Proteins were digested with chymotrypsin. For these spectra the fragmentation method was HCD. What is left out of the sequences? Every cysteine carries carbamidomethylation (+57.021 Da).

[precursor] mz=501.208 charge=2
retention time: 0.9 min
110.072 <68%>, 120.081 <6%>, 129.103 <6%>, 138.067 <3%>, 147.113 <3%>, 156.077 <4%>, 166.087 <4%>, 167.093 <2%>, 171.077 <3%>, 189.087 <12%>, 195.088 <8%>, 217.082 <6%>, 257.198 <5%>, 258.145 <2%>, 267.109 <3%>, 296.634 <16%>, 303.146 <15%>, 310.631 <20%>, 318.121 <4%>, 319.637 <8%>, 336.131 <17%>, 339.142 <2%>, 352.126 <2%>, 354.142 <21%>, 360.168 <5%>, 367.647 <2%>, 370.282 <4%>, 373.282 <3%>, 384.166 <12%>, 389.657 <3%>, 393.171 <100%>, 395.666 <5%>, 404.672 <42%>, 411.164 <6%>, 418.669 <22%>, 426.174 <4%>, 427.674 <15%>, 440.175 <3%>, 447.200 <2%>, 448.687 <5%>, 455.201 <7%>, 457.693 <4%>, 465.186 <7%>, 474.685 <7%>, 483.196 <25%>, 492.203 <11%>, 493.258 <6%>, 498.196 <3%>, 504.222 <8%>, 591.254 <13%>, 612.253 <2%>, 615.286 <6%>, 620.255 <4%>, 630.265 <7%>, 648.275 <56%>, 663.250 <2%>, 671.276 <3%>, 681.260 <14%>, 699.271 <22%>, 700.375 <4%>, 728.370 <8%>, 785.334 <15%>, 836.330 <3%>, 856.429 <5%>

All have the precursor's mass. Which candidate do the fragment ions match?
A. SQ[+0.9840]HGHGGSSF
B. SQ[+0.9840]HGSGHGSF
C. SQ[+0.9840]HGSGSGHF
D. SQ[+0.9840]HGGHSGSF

Candidate C: SQ[+0.9840]HGSGSGHF.

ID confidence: firm, 99%
Identified fragments: 110.072 immonium H | 120.081 immonium F | 166.087 y1+ | 167.093 internal HG-CO | 189.087 a2+ | 195.088 internal HG | 217.082 b2+ | 267.109 internal Q[+0.9840]H | 303.146 y2+ | 336.131 b3-H2O+ | 339.142 internal HGSG | 354.142 b3+ | 360.168 y3+ | 384.166 y8-H2O++ | 393.171 y8++ | 411.164 b4+ | 418.669 b9++ | 447.200 y4+ | 448.687 y9-H2O++ | 457.693 y9++ | 492.203 precursor-H2O++ | 498.196 b5+ | 504.222 y5+ | 591.254 y6+ | 630.265 y7-H2O+ | 648.275 y7+ | 671.276 a8+ | 681.260 b8-H2O+ | 699.271 b8+ | 785.334 y8+ | 836.330 b9+